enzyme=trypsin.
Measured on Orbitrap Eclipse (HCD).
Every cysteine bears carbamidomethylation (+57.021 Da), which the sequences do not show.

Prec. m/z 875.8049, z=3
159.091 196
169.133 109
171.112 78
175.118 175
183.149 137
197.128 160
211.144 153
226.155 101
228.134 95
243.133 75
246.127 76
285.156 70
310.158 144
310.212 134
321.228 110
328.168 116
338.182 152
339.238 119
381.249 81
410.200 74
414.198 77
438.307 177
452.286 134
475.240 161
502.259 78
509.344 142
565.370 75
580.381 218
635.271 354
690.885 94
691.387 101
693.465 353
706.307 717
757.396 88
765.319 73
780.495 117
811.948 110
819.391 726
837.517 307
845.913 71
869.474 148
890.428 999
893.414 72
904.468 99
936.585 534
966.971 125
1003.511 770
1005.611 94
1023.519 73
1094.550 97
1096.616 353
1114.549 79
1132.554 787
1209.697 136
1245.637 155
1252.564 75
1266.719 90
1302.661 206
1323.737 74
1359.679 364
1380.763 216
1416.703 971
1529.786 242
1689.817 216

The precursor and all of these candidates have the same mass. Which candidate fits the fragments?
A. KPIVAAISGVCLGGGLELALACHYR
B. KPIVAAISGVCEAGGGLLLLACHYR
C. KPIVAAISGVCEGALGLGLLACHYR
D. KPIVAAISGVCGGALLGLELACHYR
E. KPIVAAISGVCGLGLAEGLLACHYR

Answer: A, KPIVAAISGVCLGGGLELALACHYR. The counts of b and y ions that match are 36 for A, 22 for B, 22 for C, 22 for D and 26 for E.

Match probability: 0.99
Peak labels:
y1: 175.118
y2: 338.182
y3: 475.240
y4: 635.271
y5: 706.307
y6: 819.391
y6 2+: 410.200
y7: 890.428
y8: 1003.511
y8 2+: 502.259
y9: 1132.554
y10: 1245.637
y11: 1302.661
y12: 1359.679
y13: 1416.703
y14: 1529.786
y15: 1689.817
y18 2+: 966.971
y19 2+: 1023.519
y21 2+: 1094.550
b2: 226.155
b3: 339.238
b4: 438.307
b5: 509.344
b6: 580.381
b7: 693.465
b8: 780.495
b9: 837.517
b10: 936.585
b11: 1096.616
b12: 1209.697
b13: 1266.719
b14: 1323.737
b15: 1380.763
b15 2+: 690.885
b17 2+: 811.948
y9-H2O: 1114.549
b3-H2O: 321.228
b4-NH3 2+: 211.144
int. VA: 171.112
int. LGG: 228.134
int. LE: 243.133
int. LGGG: 285.156
int. PIV: 310.212
int. PIVA: 381.249
int. PIVAA: 452.286
int. PIVAAI: 565.370
b15 2+ M+1: 691.387